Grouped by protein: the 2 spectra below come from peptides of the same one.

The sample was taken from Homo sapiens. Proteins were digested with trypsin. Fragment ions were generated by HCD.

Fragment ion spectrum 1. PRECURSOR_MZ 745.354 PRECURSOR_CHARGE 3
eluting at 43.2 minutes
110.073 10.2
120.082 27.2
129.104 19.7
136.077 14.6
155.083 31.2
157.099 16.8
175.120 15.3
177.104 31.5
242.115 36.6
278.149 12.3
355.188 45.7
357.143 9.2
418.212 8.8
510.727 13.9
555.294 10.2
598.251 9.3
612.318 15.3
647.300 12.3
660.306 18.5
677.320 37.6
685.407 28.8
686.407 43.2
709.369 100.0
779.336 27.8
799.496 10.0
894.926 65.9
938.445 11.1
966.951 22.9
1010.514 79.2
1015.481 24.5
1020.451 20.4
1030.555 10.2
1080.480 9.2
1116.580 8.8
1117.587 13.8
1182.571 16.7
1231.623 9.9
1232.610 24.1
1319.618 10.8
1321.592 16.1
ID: GFPGSPGSDIHGDPGFPGPPGER, confident
Peak assignments:
110.073 10.2 "imm H"
120.082 27.2 "imm F"
129.104 19.7 "?"
136.077 14.6 "?"
155.083 31.2 "int(PG)"
157.099 16.8 "?"
175.120 15.3 "y1"
177.104 31.5 "a2"
242.115 36.6 "int(PGS)"
278.149 12.3 "y5^2+"
355.188 45.7 "y7^2+"
357.143 9.2 "int(PGSD)"
418.212 8.8 "?"
510.727 13.9 "?"
555.294 10.2 "y5"
598.251 9.3 "?"
612.318 15.3 "y6"
647.300 12.3 "?"
660.306 18.5 "?"
677.320 37.6 "y21^3+"
685.407 28.8 "?"
686.407 43.2 "?"
709.369 100.0 "y7"
779.336 27.8 "?"
799.496 10.0 "?"
894.926 65.9 "y18^2+"
938.445 11.1 "y19^2+"
966.951 22.9 "y20^2+"
1010.514 79.2 "y10"
1015.481 24.5 "y21^2+"
1020.451 20.4 "?"
1030.555 10.2 "?"
1080.480 9.2 "?"
1116.580 8.8 "?"
1117.587 13.8 "?"
1182.571 16.7 "y12"
1231.623 9.9 "?"
1232.610 24.1 "?"
1319.618 10.8 "y13"
1321.592 16.1 "b14"

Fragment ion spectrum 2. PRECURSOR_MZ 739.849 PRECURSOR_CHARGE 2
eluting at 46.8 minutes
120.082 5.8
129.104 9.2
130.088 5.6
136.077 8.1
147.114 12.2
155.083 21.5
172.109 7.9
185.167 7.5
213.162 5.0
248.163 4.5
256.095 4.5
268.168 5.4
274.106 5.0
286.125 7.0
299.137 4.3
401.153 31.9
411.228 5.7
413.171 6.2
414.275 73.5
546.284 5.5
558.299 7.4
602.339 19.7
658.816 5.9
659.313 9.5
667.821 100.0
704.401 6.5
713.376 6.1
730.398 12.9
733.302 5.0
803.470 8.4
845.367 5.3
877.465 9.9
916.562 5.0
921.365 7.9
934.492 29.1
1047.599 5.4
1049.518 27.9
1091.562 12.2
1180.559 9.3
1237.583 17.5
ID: GSPGMDGFQGMPGLK, confident
Peak assignments:
120.082 5.8 "imm F"
129.104 9.2 "y1-18"
130.088 5.6 "y1-17"
136.077 8.1 "?"
147.114 12.2 "y1"
155.083 21.5 "int(PG)"
172.109 7.9 "?"
185.167 7.5 "?"
213.162 5.0 "?"
248.163 4.5 "?"
256.095 4.5 "?"
268.168 5.4 "int(PGL)"
274.106 5.0 "?"
286.125 7.0 "int(PGM)"
299.137 4.3 "b4"
401.153 31.9 "int(PGMD)"
411.228 5.7 "?"
413.171 6.2 "?"
414.275 73.5 "y4"
546.284 5.5 "?"
558.299 7.4 "?"
602.339 19.7 "y6"
658.816 5.9 "y13-18^2+"
659.313 9.5 "y13-17^2+"
667.821 100.0 "y13^2+"
704.401 6.5 "?"
713.376 6.1 "y7-17"
730.398 12.9 "y7"
733.302 5.0 "?"
803.470 8.4 "?"
845.367 5.3 "?"
877.465 9.9 "y8"
916.562 5.0 "?"
921.365 7.9 "?"
934.492 29.1 "y9"
1047.599 5.4 "?"
1049.518 27.9 "y10"
1091.562 12.2 "?"
1180.559 9.3 "y11"
1237.583 17.5 "y12"

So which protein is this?
Collagen alpha-2(IV) chain (COL4A2, P08572).